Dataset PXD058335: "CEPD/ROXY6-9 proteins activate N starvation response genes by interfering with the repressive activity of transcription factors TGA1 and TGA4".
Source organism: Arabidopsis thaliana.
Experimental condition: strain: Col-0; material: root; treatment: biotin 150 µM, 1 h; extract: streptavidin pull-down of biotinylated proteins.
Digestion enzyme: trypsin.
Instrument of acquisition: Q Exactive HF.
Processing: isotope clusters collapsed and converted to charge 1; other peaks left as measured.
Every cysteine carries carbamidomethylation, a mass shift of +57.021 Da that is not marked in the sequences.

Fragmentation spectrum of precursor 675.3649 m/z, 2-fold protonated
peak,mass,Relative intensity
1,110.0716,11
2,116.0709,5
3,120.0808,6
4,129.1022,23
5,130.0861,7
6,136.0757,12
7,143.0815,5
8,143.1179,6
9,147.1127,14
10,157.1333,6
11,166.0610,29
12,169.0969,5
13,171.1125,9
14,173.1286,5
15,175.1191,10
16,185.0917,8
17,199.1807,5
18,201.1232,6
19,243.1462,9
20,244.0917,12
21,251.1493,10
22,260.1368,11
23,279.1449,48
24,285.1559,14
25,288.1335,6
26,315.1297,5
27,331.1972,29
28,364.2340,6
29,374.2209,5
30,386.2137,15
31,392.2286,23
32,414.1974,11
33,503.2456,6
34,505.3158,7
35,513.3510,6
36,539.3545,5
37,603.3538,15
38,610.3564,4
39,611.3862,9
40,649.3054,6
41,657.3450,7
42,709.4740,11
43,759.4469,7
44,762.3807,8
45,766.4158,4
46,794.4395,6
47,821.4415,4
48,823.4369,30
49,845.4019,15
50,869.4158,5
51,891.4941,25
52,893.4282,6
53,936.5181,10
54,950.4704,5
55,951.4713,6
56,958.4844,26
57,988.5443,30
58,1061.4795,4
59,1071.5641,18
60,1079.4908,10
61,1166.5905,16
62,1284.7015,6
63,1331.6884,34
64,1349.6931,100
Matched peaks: -
Plausible peptides: unassigned